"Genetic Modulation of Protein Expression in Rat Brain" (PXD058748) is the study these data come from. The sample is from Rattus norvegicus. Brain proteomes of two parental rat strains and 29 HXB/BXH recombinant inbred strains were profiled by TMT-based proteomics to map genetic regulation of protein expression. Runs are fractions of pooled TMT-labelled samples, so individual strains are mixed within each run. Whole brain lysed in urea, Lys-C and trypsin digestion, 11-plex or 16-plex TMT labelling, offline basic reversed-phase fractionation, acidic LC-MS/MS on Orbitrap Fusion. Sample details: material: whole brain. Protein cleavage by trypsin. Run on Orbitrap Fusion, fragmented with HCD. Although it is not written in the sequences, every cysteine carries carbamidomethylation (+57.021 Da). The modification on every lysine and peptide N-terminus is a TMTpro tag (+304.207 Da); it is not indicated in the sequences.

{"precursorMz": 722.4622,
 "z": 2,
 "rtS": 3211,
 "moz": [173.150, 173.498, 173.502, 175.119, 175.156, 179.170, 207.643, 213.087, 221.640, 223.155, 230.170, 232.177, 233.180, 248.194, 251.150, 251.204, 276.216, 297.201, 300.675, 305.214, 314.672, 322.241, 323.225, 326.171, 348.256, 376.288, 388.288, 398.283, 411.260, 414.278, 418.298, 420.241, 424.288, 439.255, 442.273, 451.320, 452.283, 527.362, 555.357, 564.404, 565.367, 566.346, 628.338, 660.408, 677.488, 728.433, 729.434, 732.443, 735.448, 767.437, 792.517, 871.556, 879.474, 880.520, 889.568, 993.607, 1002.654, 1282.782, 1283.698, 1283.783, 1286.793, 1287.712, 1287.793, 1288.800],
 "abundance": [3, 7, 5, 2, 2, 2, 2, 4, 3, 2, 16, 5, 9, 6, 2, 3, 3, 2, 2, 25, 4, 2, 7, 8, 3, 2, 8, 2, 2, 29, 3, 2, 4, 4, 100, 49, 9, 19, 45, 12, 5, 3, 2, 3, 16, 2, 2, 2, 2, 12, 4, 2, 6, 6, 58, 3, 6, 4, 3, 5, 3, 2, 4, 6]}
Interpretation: LHPDIIK (prob. 98%)
Modifications: only the fixed ones
Mass error: -0.5 ppm
Explained intensity: 46%
Bonds covered: 6 of 6
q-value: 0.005
Taxon: Rattus norvegicus
Neutral mass: 1442.910 Da
Order not fixed by the main ion series: none
Fragment assignments: 889.568 y5 | 451.320 y1 | 555.357 b2 | 305.214 cleaved tag | 527.362 a2 | 677.488 y3 | 767.437 b4 | 564.404 y2 | 326.171 internal PDI | 880.520 b5 | 792.517 y4 | 439.255 internal PDII | 418.298 b1 | 993.607 b6 | 871.556 y5-H2O